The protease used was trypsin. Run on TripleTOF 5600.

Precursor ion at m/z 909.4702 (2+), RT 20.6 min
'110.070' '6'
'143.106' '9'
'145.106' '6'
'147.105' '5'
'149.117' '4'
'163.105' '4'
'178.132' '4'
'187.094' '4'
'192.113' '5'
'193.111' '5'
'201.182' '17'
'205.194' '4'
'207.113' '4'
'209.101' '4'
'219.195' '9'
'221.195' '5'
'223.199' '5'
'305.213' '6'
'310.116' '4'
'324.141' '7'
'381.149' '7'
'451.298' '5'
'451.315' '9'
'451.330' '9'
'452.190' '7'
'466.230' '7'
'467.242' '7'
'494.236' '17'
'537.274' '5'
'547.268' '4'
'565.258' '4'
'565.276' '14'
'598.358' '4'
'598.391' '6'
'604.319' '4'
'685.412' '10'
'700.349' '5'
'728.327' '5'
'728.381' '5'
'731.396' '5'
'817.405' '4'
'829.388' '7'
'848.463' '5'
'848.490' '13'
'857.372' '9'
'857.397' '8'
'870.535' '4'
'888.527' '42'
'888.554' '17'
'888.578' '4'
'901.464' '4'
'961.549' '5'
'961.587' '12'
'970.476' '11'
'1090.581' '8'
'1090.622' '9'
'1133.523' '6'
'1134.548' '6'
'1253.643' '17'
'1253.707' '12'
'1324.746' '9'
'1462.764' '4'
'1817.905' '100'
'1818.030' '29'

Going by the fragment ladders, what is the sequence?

The 2+ precursor at m/z 909.4702 corresponds to a neutral mass of 1816.926 Da.

The y series goes from the C-terminus, and its starting value is water plus a proton (19.018):
y1 451.315: +432.297 = K(+304.21)
y2 598.391: +147.076 = F
y3 685.412: +87.021 = S
y4 848.490: +163.078 = Y
y6 1090.622: +242.132 = a gap that may be E + L/I (this step gives no order)
Intact peptide (MH+) less the final y ion: 727.31 = residues left unassigned

Take a proton (1.007) as the start and read the b series from the N-terminus:
b ion 494.236: +493.229 = residues left unassigned
b ion 565.276: +71.040 = A
b ion 728.327: +163.051 = Y
b ion 857.372: +129.045 = E
b ion 970.476: +113.104 = L/I
b ion 1133.523: +163.047 = Y
Subtract the last b ion from the whole peptide (MH+, less water): 666.40 = residues left unassigned

So far the sequence reads [493.229 Da]AYELYSFK(+304.21), with masses in place of the unread parts. L stands for leucine or isoleucine, which have the same mass.

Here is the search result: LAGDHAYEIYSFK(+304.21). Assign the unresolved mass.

LAGDH weighs 493.228, for the gap of 493.229.
Its calculated mass is 1816.930 Da, and the precursor gives 1816.926.

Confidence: high, 99%
Ion assignments:
ion	m/z
b5	494.236
b6	565.276
y4	848.490
b9	970.476
y3	685.412
y1	451.315
b8	857.372
y6	1090.622
int AGDH	381.149
a8	829.388
Imm-H	110.070
b10	1133.523
y2	598.391
intact tag	305.213
y9++	731.396
a6	537.274
b7	728.327
y5	961.549
b6-H2O	547.268
y11++	817.405
int GDH	310.116